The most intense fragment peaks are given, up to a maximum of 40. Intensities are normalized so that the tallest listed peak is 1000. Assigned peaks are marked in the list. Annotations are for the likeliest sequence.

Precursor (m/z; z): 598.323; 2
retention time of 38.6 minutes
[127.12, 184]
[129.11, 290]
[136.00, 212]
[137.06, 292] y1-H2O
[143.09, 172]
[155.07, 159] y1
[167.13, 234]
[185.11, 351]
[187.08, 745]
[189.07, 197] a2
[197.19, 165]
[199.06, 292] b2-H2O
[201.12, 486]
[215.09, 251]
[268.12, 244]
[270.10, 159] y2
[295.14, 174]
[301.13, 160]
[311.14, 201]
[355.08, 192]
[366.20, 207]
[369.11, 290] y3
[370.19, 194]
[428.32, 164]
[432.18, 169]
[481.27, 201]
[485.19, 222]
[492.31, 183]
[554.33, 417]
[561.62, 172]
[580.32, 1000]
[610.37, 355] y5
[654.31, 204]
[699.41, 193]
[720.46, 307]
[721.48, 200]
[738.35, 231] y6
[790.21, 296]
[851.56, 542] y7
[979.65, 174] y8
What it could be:
- DTQLQQIVDK(+8) 99%
PTMs: a heavy SILAC label on K10 | Theoretical neutral mass: 1194.6336 Da | Intensity explained: 25% | Bonds covered: 7 of 9 | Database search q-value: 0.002 | Organism: Homo sapiens | Precursor neutral mass: 1194.631 Da

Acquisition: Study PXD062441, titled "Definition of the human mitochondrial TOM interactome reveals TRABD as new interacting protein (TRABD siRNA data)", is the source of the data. Material from Homo sapiens was analysed. Proteolytic enzyme: trypsin. Instrument: Orbitrap Ascend (fragmentation by HCD). Fragment m/z values are accurate only to about 0.5.